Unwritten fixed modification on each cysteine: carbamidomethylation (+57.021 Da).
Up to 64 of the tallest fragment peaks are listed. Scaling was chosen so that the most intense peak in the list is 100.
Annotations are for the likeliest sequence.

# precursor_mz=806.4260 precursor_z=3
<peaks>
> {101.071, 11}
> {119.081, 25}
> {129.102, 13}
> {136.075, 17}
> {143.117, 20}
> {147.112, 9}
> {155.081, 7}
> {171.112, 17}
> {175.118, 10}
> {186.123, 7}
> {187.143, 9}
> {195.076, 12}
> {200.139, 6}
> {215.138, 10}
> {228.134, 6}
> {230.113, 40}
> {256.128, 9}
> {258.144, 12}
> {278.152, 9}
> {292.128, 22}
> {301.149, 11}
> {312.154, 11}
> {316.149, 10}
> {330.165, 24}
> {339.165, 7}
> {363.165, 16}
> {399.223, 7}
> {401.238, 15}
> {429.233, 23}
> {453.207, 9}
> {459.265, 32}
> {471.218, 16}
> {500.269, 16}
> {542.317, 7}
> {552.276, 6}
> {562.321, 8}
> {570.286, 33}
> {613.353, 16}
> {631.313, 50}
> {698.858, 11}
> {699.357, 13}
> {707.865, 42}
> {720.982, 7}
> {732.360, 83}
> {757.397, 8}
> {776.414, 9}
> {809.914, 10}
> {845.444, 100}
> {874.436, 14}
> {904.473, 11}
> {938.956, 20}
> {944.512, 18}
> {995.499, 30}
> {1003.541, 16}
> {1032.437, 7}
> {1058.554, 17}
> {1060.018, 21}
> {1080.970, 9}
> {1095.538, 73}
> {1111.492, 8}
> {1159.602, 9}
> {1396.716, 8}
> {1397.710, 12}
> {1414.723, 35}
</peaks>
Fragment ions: 101.071 imm(Q), 136.075 imm(Y), 143.117 int. GI-CO, 155.081 int. PG, 171.112 int. GI, 175.118 y(1), 187.143 a(2), 200.139 int. QV-CO, 215.138 b(2), 228.134 int. QV, 256.128 int. PGT, 292.128 int. YQ, 312.154 b(3)-H2O, 316.149 int. TDV, 330.165 b(3), 363.165 int. AYQ, 399.223 int. DVLA, 401.238 a(4), 429.233 b(4), 459.265 y(4), 471.218 int. PGTTN, 542.317 b(5), 570.286 int. PGTTNV, 613.353 b(6), 631.313 y(6), 698.858 y(14)-H2O++, 699.357 y(14)-NH3++, 707.865 y(14)++, 732.360 y(7), 757.397 y(15)++, 776.414 b(7), 845.444 y(8), 904.473 b(8), 944.512 y(9), 1003.541 b(9), 1058.554 y(10), 1159.602 y(11), 1396.716 y(14)-H2O, 1397.710 y(14)-H2O M+1, 1414.723 y(14)
Interpretation: LTDVLAYQVPGTTNVLTGDNGIR
Est. probability: 99%
Could also be: none
PTMs: none | Theoretical neutral mass: 2416.2598 Da | Precursor error: -1.5 ppm | Intensity explained: 67% | Bond coverage: 16 of 22 | Observed mass: 2416.256 Da | Order not shown by the fragments: L1-T2, P10-T12, G18-D19, N20-I22

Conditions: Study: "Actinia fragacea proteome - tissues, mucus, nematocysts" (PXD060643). The sample was prepared from Actinia fragacea. Conditions of this sample: material: nematocysts; extract: SDT buffer protein extract, trypsin digest. Proteins were proteolysed with trypsin. The peptides were measured on Q Exactive HF.